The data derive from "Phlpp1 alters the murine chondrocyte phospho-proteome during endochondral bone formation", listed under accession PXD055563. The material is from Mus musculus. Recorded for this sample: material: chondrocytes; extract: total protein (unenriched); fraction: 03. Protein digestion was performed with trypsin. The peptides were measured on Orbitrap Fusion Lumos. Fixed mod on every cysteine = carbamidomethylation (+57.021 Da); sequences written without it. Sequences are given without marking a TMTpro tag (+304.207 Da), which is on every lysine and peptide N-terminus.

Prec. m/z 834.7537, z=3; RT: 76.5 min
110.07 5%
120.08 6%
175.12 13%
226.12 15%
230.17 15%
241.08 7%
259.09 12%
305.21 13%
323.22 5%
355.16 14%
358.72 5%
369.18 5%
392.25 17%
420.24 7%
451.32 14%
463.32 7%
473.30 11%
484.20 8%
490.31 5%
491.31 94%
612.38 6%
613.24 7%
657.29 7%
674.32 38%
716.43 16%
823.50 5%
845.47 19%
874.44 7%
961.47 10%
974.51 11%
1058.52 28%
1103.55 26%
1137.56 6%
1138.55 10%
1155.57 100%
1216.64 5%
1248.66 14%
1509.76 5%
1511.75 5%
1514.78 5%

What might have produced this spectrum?
SVPQEEEIMPPSSLPSNNSR (99%)

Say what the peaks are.
y11 at 1155.57; b2 at 491.31; y6 at 674.32; y10 at 1058.52; b7 at 1103.55; b5 at 845.47; b1 at 392.25; b4 at 716.43; int(PQ) at 226.12; int(PQE) at 355.16; y1 at 175.12; cleaved tag at 305.21; int(EE) at 259.09; b6 at 974.51; b2-H2O at 473.30; y11-NH3 at 1138.55; y9 at 961.47; int(PQEE) at 484.20; int(PQEEE) at 613.24; y6-NH3 at 657.29; int(EE-H2O) at 241.08; y8 at 874.44; a2 at 463.32; y11-H2O at 1137.56; int(PPSS) at 369.18; b8 at 1216.64

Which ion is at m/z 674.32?
The m/z 674.32 peak is y6, meaning the last 6 residues (PSNNSR), charge 1+.

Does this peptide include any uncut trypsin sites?
The peptide contains none.